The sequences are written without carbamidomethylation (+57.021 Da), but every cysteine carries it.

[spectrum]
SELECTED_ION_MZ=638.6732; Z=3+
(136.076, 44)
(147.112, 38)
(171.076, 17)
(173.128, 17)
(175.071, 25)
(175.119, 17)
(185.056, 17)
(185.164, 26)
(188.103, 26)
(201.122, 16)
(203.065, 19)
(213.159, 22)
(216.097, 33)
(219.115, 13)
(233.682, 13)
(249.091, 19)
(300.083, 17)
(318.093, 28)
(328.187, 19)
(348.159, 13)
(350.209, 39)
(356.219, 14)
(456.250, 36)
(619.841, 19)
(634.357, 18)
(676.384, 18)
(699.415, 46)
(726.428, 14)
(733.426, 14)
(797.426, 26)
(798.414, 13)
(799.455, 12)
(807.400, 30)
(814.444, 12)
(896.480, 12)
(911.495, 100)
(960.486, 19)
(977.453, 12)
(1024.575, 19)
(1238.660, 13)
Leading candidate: NTTM[+15.9949]VLDVLPDARPVEK (high)
Modifications: oxidation on M4
Formula: C82H140N22O28S
Theoretical neutral mass: 1912.9928 Da
Error: +2.6 ppm
Backbone bonds with an ion: 8 of 16
Protein: Up-regulator of cell proliferation (URGCP, Q8TCY9)
Residues: 131-147
Protein's organism: Homo sapiens
Neutral mass: 1912.998 Da
Assigned peaks:
147.112 y1
699.415 y6
350.209 y6^2+
814.444 y7
911.495 y8
456.250 y8^2+
1024.575 y9
1238.660 y11
619.841 y11^2+
676.384 y12^2+
216.097 b2
797.426 y7-17
188.103 a2
185.164 internal-VL-28
213.159 internal-VL
249.091 internal-TM[+15.9949]
328.187 internal-VLD
348.159 internal-TM[+15.9949]V

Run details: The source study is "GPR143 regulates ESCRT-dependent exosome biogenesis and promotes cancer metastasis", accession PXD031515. Species: Homo sapiens. Which instrument? Q Exactive.